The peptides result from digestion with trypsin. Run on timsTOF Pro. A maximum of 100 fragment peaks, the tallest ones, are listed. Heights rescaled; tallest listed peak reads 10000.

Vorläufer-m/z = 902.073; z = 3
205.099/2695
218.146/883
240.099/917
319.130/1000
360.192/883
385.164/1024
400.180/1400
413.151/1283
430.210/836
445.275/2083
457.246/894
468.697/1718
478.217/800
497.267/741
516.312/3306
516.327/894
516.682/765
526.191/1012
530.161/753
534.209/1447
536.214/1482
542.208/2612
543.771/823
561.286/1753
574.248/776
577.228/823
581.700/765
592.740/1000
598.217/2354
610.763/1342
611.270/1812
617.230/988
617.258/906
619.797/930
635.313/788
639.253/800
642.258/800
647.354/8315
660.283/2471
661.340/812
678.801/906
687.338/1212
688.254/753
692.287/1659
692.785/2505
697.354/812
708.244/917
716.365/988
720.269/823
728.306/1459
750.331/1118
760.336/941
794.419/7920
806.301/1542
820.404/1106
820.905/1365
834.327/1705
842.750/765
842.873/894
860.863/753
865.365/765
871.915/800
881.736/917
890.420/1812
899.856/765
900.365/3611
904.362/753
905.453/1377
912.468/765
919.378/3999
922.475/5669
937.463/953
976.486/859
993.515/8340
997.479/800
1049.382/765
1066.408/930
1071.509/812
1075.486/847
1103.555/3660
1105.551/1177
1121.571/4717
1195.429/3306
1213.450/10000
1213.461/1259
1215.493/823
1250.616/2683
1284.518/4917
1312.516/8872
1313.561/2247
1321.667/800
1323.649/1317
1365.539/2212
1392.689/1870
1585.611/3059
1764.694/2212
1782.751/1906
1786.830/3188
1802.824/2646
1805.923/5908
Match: TMEDSQNLM[Oxidation]M[Oxidation]VAAEQAQFMANLAK
Match confidence: 98%
Chemical formula: C111H182N30O40S4 | Calculated monoisotopic mass: 2703.2012 Da | Share of listed intensity explained: 49% | Bonds covered: 14 of 23 | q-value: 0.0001 | Measured neutral mass: 2703.197 Da | Order taken from the database: T1-N7, N21-K24
Labelled peaks:
  205.099 a2
  400.180 internal AAEQ
  430.210 internal MANL
  445.275 y4
  497.267 y9++
  516.312 y5
  561.286 y10++
  647.354 y6
  794.419 y7
  806.301 b7
  905.453 y8-NH3
  919.378 b8
  922.475 y8
  976.486 y9-NH3
  993.515 y9
  1049.382 b9-NH3
  1066.408 b9
  1121.571 y10
  1195.429 b10-H2O
  1213.450 b10
  1250.616 y11
  1284.518 a11
  1312.516 b11
  1321.667 y12
  1365.539 b12-H2O
  1392.689 y13
  1782.751 b16